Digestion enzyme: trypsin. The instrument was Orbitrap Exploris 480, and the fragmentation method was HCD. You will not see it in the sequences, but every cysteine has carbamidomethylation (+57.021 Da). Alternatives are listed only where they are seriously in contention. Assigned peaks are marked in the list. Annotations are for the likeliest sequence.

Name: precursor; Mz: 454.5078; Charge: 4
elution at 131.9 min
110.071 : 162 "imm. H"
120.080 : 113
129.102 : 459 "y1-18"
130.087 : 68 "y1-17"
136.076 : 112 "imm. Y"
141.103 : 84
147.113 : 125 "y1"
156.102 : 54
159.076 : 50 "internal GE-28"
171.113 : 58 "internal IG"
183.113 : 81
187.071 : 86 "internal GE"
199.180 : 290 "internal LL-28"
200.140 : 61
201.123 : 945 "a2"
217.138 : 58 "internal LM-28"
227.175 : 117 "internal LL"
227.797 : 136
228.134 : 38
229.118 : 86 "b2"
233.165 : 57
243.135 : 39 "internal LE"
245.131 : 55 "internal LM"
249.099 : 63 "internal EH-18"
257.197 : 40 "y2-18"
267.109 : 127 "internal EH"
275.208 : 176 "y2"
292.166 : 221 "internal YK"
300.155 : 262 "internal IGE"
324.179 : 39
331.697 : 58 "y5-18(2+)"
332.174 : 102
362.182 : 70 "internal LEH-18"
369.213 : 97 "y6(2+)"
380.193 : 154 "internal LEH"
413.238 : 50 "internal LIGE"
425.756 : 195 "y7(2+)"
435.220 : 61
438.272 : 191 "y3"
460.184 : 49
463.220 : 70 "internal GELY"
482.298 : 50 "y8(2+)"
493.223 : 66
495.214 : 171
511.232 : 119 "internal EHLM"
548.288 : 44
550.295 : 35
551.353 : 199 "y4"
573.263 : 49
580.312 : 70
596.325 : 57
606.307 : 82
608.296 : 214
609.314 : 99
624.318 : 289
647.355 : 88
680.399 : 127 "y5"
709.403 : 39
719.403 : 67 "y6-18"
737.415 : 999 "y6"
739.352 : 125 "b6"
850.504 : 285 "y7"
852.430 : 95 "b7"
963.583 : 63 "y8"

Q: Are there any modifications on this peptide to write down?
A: None.

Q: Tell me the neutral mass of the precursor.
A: The calculation (m/z − 1.00728) × 4 returns 1814.002 Da.

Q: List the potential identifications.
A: DLEHLMLLIGELYKK
How sure: almost certain, 99%

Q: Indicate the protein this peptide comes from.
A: MKIAA0225 protein (Nup205, Q6ZQG1), residues 497 to 511.

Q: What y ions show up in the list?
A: y1, y2, y3, y4, y5, y6, y7 and y8.

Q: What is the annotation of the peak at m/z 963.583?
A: m/z 963.583 represents y8, namely the last 8 residues (LIGELYKK), charge 1+.

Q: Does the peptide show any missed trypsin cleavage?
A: 1, on the C-terminal side of K14.